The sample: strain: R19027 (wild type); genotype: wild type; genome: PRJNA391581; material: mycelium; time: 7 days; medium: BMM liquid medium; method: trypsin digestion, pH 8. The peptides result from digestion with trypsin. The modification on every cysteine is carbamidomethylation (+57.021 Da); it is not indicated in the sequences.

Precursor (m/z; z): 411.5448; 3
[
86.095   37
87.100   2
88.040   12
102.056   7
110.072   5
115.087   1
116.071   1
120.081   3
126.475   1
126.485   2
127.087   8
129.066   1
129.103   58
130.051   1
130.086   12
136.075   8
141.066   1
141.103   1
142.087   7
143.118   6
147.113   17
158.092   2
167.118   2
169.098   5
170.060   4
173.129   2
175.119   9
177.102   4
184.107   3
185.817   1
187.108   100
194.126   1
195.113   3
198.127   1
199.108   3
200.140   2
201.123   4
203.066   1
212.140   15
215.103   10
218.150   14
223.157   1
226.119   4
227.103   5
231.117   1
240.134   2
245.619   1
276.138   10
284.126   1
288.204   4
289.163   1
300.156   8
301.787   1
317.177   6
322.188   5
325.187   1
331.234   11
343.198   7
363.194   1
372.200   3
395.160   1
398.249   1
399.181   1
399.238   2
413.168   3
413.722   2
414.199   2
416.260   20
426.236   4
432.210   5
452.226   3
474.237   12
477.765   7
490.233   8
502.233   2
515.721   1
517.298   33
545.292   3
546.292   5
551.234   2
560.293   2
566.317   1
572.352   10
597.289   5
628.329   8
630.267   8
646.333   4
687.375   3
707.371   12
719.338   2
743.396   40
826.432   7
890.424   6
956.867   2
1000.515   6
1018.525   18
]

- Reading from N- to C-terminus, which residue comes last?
  Lysine, written K.

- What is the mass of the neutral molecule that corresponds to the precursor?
  M = (m/z − 1.00728) × 3 = 1231.613 Da.

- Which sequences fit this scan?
  DVKM(+15.99)PEGELAK
Probability: 0.99

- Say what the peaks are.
  m/z 86.095: imm L/I
m/z 88.040: a1
m/z 102.056: imm E
m/z 129.103: y1-H2O
m/z 130.086: y1-NH3
m/z 147.113: y1
m/z 187.108: a2
m/z 199.108: PE-CO internal
m/z 200.140: y2-H2O
m/z 201.123: y2-NH3
m/z 215.103: b2
m/z 218.150: y2
m/z 227.103: PE internal
m/z 245.619: b4++
m/z 276.138: KM(+15.99) internal
m/z 284.126: PEG internal
m/z 300.156: GEL internal
m/z 325.187: b3-H2O
m/z 331.234: y3
m/z 343.198: b3
m/z 363.194: y7-H2O++
m/z 372.200: y7++
m/z 413.168: PEGE internal
m/z 426.236: b4-CH4SO
m/z 490.233: b4
m/z 502.233: KM(+15.99)PE internal
m/z 517.298: y5
m/z 597.289: PEGELA internal
m/z 628.329: y6-H2O
m/z 743.396: y7
m/z 826.432: y8-CH4SO
m/z 890.424: y8
m/z 1000.515: y9-H2O
m/z 1018.525: y9
Likely co-fragmented peptide: KSESIDGVQLR (3+, m/z 411.23): y1 175.119, y2 288.204, y3 416.260, b4 432.210, b5 545.292, y5 572.352, y6 687.375